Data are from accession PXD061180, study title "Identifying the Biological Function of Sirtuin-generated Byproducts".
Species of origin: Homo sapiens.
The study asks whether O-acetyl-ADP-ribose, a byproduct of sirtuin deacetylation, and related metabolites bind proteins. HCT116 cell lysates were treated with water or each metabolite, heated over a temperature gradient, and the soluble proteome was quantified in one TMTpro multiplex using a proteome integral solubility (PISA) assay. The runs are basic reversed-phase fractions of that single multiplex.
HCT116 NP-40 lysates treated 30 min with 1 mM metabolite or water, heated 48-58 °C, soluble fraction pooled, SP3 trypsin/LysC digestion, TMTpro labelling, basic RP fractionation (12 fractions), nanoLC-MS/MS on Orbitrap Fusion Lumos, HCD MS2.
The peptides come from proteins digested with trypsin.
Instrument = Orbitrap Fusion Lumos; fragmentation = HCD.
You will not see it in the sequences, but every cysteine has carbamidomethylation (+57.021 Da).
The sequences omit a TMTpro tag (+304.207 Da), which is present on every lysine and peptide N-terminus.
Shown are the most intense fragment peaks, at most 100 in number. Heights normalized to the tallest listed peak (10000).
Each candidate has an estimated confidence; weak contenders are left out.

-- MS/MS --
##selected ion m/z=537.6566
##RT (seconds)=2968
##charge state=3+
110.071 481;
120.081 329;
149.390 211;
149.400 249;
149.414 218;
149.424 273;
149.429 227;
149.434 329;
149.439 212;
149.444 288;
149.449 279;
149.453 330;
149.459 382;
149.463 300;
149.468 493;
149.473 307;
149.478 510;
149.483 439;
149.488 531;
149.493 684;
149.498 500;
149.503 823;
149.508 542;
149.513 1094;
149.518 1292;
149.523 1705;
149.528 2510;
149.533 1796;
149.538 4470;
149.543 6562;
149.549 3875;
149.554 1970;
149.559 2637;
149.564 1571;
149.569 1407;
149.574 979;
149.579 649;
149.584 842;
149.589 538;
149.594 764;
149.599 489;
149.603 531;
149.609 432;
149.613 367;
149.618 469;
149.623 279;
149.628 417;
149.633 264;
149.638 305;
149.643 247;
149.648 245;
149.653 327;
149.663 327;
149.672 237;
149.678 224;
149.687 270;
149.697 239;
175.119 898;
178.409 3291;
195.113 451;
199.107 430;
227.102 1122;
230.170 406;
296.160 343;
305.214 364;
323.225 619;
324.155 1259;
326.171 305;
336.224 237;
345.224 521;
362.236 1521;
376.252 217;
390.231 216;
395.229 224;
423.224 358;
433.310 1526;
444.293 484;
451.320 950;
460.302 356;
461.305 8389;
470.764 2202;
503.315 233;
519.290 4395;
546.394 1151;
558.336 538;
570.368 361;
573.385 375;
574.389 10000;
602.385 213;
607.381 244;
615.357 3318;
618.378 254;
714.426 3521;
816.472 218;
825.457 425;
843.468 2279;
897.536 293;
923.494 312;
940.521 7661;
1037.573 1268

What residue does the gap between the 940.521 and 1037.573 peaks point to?
A gap of 97.052 fits proline (P), residue mass 97.053.

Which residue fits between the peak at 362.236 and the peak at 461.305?
Here the gap is 99.069, a match for valine (V) with its residue mass of 99.068.

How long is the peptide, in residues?
The peptide has 13 residues.

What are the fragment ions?
| m/z | ion |
|---|---|
| 175.119 | y1 |
| 345.224 | y3 |
| 444.293 | y4 |
| 558.336 | y5 |
| 615.357 | y6 |
| 714.426 | y7 |
| 843.468 | y8 |
| 940.521 | y9 |
| 470.764 | y9(2+) |
| 1037.573 | y10 |
| 519.290 | y10(2+) |
| 362.236 | b1 |
| 461.305 | b2 |
| 574.389 | b3 |
| 897.536 | b6 |
| 825.457 | y8-18 |
| 923.494 | y9-17 |
| 433.310 | a2 |
| 546.394 | a3 |
| 195.113 | int PP |
| 199.107 | int PE-28 |
| 227.102 | int PE |
| 324.155 | int PPE |
| 326.171 | int PEV |
| 423.224 | int PPEV |
| 305.214 | cleaved tag |

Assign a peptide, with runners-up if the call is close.
GVIPPEVGNVAVR, firm, 99%